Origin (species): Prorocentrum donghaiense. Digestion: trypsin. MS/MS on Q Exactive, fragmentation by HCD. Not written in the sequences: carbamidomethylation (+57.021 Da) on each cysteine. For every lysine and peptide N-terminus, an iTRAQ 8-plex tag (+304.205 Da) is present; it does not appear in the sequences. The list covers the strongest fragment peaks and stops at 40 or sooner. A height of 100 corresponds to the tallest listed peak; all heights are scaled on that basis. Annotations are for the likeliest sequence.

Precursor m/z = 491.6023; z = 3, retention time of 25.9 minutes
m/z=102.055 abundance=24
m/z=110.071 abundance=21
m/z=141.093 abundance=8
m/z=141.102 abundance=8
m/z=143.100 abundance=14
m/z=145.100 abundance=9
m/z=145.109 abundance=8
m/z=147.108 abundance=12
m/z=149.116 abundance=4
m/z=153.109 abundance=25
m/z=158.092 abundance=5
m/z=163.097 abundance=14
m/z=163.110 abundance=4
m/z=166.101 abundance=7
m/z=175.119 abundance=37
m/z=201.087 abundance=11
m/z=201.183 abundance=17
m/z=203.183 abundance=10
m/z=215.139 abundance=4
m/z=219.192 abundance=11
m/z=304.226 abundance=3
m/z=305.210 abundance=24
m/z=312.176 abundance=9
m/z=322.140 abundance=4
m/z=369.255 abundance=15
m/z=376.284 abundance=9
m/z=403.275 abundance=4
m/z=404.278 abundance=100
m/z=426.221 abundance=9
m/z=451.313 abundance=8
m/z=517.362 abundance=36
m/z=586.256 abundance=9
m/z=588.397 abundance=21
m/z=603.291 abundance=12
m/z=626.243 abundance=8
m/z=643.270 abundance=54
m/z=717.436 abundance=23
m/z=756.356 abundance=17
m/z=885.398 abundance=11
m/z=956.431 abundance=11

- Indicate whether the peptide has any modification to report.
  No, none.

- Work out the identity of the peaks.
  175.119 is y1 +R, 312.176 is y2 +H, 426.221 is y3 +N, 586.256 is y4 +C, 643.270 is y5 +G, 322.140 is y5 2+, 756.356 is y6 +I, 885.398 is y7 +E, 956.431 is y8 +A, 404.278 is b1 +V, 517.362 is b2 +I, 588.397 is b3 +A, 717.436 is b4 +E, 158.092 is y1-NH3, 626.243 is y5-NH3, 376.284 is a1, 201.087 is int AE, 102.055 is E immonium, 110.071 is H immonium, 305.210 is intact tag

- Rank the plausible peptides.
  VIAEIGCNHR
Probability: 99%
Also possible: none